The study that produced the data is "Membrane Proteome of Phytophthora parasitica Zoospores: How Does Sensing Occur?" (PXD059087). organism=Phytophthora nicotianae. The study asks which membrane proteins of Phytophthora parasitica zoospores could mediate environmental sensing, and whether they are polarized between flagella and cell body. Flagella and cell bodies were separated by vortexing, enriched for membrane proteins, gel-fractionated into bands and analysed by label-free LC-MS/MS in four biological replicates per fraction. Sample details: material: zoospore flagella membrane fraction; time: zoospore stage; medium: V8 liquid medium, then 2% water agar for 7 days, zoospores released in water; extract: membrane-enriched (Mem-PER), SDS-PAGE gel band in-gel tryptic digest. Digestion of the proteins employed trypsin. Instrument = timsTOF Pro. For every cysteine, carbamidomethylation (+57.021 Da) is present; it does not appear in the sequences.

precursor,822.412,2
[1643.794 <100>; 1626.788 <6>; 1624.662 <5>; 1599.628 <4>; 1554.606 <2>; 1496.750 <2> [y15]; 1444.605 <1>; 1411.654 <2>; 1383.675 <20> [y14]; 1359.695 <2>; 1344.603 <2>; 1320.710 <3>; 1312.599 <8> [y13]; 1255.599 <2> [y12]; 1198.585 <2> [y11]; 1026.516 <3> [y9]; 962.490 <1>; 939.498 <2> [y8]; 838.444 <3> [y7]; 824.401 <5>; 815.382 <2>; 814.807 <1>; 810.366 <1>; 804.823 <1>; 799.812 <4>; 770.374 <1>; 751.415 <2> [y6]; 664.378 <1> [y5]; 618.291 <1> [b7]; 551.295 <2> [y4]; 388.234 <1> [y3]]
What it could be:
1. FLAGGDGSTSSLYVNR: 0.99
Modifications: none
Monoisotopic mass: 1642.7951 Da
Intensity explained: 26%
Cleavages seen: 12 of 15
Residues the ladder does not order: D6-G7, V14-R16